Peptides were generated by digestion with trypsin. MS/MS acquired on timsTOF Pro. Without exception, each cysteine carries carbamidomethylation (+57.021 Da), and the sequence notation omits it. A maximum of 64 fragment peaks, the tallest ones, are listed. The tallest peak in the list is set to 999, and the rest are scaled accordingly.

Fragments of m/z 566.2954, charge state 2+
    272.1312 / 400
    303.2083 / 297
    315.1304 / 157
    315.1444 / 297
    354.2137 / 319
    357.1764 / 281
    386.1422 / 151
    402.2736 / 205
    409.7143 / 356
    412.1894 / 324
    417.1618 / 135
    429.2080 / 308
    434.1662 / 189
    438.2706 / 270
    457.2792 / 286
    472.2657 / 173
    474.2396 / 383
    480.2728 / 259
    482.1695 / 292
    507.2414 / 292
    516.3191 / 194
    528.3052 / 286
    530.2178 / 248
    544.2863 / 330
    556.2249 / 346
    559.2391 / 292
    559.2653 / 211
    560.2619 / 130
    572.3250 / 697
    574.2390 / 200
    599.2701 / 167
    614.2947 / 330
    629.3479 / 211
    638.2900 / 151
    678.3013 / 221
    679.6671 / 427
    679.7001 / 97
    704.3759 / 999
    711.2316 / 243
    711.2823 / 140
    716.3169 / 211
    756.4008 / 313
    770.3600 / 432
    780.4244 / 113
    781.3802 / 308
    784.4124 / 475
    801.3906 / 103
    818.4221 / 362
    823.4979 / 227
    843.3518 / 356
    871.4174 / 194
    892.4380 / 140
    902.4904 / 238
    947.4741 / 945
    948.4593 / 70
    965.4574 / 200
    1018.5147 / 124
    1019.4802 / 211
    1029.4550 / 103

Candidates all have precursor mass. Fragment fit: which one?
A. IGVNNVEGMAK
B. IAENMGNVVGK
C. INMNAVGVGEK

Best fit: B
For the b and y ions, the match counts are 1 for A, 10 for B and 1 for C.

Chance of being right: 99%
Fragment annotation: 303.2083: y3; 402.2736: y4; 516.3191: y5; 704.3759: y7; 818.4221: y8; 409.7143: y8++; 947.4741: y9; 474.2396: y9++; 1018.5147: y10; 559.2653: b5; 801.3906: y8-NH3; 315.1304: internal AEN; 417.1618: internal NMGN